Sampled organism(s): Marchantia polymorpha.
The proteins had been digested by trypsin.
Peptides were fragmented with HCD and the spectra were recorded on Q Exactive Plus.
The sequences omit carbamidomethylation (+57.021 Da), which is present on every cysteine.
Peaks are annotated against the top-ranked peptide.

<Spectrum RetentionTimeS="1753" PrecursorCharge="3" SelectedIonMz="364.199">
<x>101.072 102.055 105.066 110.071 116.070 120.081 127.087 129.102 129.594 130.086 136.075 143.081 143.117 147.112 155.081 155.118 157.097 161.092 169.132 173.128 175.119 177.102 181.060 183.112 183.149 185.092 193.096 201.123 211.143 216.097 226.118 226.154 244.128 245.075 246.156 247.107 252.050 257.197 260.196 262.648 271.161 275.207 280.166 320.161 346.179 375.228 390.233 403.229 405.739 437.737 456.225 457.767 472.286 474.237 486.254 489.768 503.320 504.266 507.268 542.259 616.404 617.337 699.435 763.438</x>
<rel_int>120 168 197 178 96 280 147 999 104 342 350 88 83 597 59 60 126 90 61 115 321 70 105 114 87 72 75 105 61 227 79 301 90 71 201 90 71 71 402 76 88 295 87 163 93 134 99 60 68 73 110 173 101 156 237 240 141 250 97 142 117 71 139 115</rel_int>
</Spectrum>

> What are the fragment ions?
y1 +K = 147.112, y2 +L = 260.196, y4 +ED = 504.266, b2 +KP = 226.154, b4 +M[+15.9949]T = 474.237, y1-H2O = 129.102, y1-NH3 = 130.086, y4-H2O = 486.254, b2-NH3 2+ = 105.066, b4-H2O = 456.225, immonium E = 102.055

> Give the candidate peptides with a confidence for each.
#1 KPM[+15.9949]TIEDLK - high
Likely interfering peptide: LSQM[+15.9949]ILDKK/3 at m/z 364.54, with b2 = 201.123, y2 = 275.207, y3 = 390.233, y4 = 503.320, y5 = 616.404, y6 = 763.438